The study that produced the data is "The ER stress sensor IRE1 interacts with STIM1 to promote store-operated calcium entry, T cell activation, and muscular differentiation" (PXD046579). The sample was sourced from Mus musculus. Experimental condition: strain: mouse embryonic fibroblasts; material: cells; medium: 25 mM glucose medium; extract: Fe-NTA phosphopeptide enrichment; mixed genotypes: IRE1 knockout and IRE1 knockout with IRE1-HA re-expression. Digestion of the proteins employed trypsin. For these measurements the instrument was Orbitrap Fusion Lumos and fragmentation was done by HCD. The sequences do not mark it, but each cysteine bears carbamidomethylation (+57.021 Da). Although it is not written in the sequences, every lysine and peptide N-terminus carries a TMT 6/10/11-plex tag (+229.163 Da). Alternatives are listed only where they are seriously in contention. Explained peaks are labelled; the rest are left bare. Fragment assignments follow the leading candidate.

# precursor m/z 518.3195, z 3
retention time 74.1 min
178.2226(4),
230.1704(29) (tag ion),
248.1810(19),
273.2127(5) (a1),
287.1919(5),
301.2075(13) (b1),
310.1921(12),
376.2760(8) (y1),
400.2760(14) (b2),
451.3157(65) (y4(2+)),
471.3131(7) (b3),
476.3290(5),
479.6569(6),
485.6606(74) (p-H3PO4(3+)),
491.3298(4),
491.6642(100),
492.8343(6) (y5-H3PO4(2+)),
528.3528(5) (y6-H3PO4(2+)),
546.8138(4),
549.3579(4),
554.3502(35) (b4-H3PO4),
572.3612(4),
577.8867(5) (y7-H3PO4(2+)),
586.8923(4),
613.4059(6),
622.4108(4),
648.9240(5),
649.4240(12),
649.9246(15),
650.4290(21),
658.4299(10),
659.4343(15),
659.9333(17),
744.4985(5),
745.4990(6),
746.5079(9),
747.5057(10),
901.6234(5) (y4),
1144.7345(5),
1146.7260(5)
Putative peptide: AVAT[+79.9663]PAKK 99%
Mods: phosphorylation on T4; Intensity explained: 46%; Source protein: Nucleolin (Ncl, P09405); Protein's organism: Mus musculus; Order not shown by the fragments: P5-K7